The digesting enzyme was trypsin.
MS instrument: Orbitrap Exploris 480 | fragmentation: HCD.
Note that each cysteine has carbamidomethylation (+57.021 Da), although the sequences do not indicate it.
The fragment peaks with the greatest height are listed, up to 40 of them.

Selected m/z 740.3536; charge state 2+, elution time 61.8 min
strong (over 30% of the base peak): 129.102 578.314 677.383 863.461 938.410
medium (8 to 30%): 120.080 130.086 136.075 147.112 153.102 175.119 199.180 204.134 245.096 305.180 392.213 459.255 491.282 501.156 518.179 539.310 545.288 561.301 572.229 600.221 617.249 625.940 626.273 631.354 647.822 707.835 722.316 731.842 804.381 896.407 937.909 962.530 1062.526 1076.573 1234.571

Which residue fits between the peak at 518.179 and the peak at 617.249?
Delta = 99.070; match: valine (V) (residue mass 99.068).

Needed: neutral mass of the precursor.
Mass (neutral) 1478.693 Da, computed as (m/z − 1.00728) × 2.

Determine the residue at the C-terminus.
Lysine (K).

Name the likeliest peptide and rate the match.
SSDNNVWVSVSTGK 99%

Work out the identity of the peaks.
{"y1": 147.112, "y2": 204.134, "y3": 305.180, "y4": 392.213, "y5": 491.282, "y6": 578.314, "y7": 677.383, "y8": 863.461, "y9": 962.530, "y10": 1076.573, "b5": 518.179, "b6": 617.249, "y1-18": 129.102, "y1-17": 130.086, "b5-17": 501.156, "b6-17": 600.221, "p-17^2": 731.842}